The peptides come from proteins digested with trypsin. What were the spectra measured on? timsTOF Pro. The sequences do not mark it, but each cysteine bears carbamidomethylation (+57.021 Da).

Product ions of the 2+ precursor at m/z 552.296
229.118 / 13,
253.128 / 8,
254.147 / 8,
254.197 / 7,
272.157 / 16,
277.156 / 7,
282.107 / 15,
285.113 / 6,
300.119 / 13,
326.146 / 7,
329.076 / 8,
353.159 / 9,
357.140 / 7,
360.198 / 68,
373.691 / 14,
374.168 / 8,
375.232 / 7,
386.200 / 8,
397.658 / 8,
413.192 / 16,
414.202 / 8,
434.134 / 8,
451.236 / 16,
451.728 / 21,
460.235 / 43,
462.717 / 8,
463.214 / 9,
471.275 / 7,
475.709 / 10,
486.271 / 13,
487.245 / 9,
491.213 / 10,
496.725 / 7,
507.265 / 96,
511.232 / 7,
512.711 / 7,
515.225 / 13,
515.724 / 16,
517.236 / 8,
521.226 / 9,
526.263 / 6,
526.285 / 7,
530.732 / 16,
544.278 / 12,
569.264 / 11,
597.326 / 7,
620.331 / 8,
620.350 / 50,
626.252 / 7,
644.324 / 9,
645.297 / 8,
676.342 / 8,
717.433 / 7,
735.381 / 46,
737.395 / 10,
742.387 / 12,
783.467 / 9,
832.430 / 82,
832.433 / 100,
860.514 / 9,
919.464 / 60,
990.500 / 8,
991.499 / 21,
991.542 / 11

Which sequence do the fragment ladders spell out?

Converting the precursor at m/z 552.296 (2+) to neutral mass gives 1102.577 Da.

y ions, from the C-terminus, starting at water plus a proton (19.018):
y? 360.198: +341.180 = a gap, left open
y? 507.265: +147.067 = F
y? 620.350: +113.085 = L/I
y? 735.381: +115.031 = D
y? 832.430: +97.049 = P
y? 919.464: +87.034 = S
y? 990.500: +71.036 = A
Remaining mass between the last y ion and MH+: 113.08 = L/I

Starting from a proton (1.007), the b series reads from the N-terminus:
b? 272.157: +271.150 = a gap, left open
b? 597.326: +325.169 = a gap, left open

From these steps alone: LASPDLF[gap 341.180]. L stands for leucine or isoleucine, which have the same mass.

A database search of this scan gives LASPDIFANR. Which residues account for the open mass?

341.180 Da is ANR, whose residues add up to 341.181.
Its calculated mass is 1102.577 Da, and the precursor gives 1102.577.

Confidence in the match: 99%
Annotated peaks: 507.265 (y4) | 832.430 (y7) | 360.198 (y3) | 919.464 (y8) | 620.350 (y5) | 735.381 (y6) | 460.235 (y8^2+) | 451.728 (y8-NH3^2+) | 272.157 (b3) | 451.236 (y8-H2O^2+) | 282.107 (int SPD-H2O) | 229.118 (int DI) | 300.119 (int SPD) | 544.278 (int PDIFA) | 487.245 (y9-NH3^2+) | 990.500 (y9) | 254.147 (b3-H2O) | 597.326 (b6)